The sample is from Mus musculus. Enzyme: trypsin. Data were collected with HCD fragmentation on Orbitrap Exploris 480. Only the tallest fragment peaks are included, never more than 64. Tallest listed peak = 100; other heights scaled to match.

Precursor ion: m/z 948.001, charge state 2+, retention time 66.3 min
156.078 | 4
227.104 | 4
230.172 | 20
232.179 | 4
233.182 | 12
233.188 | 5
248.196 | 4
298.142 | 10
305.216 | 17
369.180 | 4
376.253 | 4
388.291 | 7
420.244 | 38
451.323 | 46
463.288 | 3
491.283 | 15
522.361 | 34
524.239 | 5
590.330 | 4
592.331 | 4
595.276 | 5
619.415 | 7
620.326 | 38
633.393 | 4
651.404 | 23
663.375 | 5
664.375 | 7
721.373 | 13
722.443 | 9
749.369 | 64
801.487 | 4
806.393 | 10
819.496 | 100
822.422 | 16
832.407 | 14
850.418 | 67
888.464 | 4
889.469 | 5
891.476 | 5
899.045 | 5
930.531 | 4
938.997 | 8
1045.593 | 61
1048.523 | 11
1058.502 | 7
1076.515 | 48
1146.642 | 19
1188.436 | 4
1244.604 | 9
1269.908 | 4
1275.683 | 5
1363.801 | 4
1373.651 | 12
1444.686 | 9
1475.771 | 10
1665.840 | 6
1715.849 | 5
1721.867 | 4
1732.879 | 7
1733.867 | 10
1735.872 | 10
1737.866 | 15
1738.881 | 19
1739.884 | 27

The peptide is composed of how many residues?
It has 12 residues.

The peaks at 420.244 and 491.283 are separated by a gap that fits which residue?
gap=71.039; residue=alanine (A); residue mass=71.037

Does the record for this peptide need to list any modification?
Yes. Modification(s): a TMTpro tag on the N-terminus and a TMTpro tag on K12.

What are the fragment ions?
451.323 = y1, 522.361 = y2, 651.404 = y3, 722.443 = y4, 819.496 = y5, 1045.593 = y7, 1146.642 = y8, 1275.683 = y9, 1475.771 = y11, 420.244 = b1, 491.283 = b2, 620.326 = b3, 749.369 = b4, 850.418 = b5, 1076.515 = b7, 1244.604 = b9, 1373.651 = b10, 1444.686 = b11, 633.393 = y3-H2O, 801.487 = y5-H2O, 930.531 = y6-H2O, 832.407 = b5-H2O, 1058.502 = b7-H2O, 463.288 = a2, 592.331 = a3, 721.373 = a4, 822.422 = a5, 1048.523 = a7, 938.997 = precursor-H2O 2+, 227.104 = internal PE, 298.142 = internal EPA, 369.180 = internal PAEA, 524.239 = internal PEPAE, 595.276 = internal PEPAEA, 305.216 = intact tag

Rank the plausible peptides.
[TMTpro]-DAEETPEPAEAK[TMTpro] [firm, 99%]

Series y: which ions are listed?
y1, y2, y3, y4, y5, y7, y8, y9 and y11.

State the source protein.
Serine/threonine-protein phosphatase 6 regulatory subunit 3 (Ppp6r3, Q922D4), residues 803 to 814.